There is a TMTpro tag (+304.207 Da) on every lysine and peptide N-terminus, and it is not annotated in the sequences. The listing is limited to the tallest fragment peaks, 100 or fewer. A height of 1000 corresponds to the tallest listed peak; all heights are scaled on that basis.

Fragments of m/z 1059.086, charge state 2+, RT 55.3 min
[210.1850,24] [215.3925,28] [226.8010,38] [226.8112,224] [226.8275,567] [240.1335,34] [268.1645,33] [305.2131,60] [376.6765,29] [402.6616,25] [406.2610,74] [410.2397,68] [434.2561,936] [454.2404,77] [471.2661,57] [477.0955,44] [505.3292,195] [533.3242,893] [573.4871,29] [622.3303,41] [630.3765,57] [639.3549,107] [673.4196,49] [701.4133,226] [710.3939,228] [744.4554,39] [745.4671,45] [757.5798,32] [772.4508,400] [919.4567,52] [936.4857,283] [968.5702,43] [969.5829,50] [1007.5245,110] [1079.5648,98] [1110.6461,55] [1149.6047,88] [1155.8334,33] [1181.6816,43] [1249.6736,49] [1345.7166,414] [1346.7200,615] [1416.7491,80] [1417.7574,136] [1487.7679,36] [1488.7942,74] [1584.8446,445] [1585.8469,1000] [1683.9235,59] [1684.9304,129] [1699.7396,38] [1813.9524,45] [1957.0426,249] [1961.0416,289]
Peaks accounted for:
y4+	471.2661
y6+	639.3549
y7+	710.3939
y9+	936.4857
y10+	1007.5245
y12+	1149.6047
y14+	1345.7166
y15+	1416.7491
y17+	1584.8446
y18+	1683.9235
b1+	434.2561
b2+	533.3242
b3+	630.3765
b4+	701.4133
b5+	772.4508
b7+	968.5702
b9+	1110.6461
b10+	1181.6816
y4-NH3+	454.2404
y6-NH3+	622.3303
y9-NH3+	919.4567
a1+	406.2610
a2+	505.3292
a4+	673.4196
a5+	744.4554
int. PAA	240.1335
int. VPA	268.1645
int. PVAAA	410.2397
tag ion	305.2131
y14+ isotope	1346.7200
y15+ isotope	1417.7574
First choice: EVPAAPVAAAPEAPAPQAR
How sure: 99%
Not ruled out: none in contention
Modified residues: only the fixed ones; Explained intensity: 65%; Bonds covered: 11 of 18; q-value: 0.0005; Source protein: Translation initiation factor IF-2 (infB, Q6MMS6); Position in protein: 186-204; Organism: Bdellovibrio bacteriovorus; Precursor neutral mass: 2116.157 Da; Order not fixed by the main ion series: P6-V7, P11-E12, P14-A15, P16-R19

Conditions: Source species: Bdellovibrio bacteriovorus HD100. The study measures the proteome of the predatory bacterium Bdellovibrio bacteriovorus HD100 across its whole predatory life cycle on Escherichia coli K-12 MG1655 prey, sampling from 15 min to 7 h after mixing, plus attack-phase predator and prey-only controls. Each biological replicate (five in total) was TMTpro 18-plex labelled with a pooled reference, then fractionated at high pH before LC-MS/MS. Sample details: strain: HD100 and K-12 MG1655; material: cell pellet; genotype: wild type; medium: Ca/HEPES buffer. Digestion: trypsin. Instrument for these spectra: Orbitrap Fusion Lumos.